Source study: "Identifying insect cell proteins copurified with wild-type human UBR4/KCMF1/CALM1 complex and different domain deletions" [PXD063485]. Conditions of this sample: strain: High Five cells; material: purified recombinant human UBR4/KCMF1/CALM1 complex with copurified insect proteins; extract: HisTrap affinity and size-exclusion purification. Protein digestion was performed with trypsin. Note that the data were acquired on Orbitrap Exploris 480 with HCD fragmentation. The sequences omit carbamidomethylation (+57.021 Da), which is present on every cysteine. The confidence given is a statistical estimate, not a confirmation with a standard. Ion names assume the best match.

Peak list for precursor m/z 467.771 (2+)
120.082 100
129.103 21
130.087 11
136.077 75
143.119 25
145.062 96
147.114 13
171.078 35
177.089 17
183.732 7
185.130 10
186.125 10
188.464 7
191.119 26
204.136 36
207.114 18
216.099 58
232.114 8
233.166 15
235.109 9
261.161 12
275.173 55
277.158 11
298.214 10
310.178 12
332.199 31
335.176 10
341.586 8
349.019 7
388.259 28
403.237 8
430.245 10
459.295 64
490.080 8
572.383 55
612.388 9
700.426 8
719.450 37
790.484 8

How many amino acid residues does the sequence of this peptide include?
It has 10 residues.

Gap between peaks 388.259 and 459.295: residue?
The peaks are 71.036 apart, matching alanine (A) with residue mass 71.037.

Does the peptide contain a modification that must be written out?
None to report.

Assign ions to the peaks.
y1 147.11, y2 204.14, y3 275.17, y4 388.26, y5 459.30, y6 572.38, y7 719.45, y8 790.48, b2 145.06, b3 216.10, y1-H2O 129.10, y1-NH3 130.09, y2-H2O 186.13, int. LA 185.13, int. FL-CO 233.17, int. FL 261.16, int. LAL 298.21, int. AFL 332.20, int. AFLA 403.24, immonium F 120.08

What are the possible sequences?
SGAFLALAGK
Probability correct: 99%